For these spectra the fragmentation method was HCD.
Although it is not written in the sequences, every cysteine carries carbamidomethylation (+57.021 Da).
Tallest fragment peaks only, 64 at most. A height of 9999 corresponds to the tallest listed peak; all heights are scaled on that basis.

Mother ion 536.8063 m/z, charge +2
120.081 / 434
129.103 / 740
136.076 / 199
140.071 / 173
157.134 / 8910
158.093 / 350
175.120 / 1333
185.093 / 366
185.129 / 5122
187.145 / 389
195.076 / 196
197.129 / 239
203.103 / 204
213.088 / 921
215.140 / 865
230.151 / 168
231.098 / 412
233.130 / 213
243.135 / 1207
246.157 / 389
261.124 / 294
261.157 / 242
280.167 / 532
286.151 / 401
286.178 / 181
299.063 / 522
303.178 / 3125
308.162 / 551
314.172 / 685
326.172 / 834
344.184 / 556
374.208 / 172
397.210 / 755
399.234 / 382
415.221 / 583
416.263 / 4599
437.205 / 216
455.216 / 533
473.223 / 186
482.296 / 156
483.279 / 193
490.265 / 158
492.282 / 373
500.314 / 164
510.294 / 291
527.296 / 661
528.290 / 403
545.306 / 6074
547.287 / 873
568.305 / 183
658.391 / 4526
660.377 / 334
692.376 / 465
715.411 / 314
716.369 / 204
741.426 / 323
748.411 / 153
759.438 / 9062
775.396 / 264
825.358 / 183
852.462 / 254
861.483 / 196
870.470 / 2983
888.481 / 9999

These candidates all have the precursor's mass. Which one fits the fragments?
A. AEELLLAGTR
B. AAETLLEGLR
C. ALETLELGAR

C
Per candidate, the matched b and y ions number 1 for A, 1 for B and 11 for C.

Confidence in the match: 0.99
Annotation: a2 at 157.134, y1-NH3 at 158.093, y1 at 175.120, b2 at 185.129, int. TL-CO at 187.145, int. TL-H2O at 197.129, int. ET-CO at 203.103, int. ET-H2O at 213.088, int. TL at 215.140, int. ET at 231.098, int. LE at 243.135, y2 at 246.157, y3-NH3 at 286.151, a3 at 286.178, y3 at 303.178, b3 at 314.172, int. LET-H2O at 326.172, int. LET at 344.184, b4-H2O at 397.210, y4-NH3 at 399.234, b4 at 415.221, y4 at 416.263, int. ETLE at 473.223, y9-H2O++ at 492.282, b5-H2O at 510.294, y5-H2O at 527.296, precursor-NH3++ at 528.290, y5 at 545.306, y6 at 658.391, y7-H2O at 741.426, y7 at 759.438, y8-H2O at 870.470, y8 at 888.481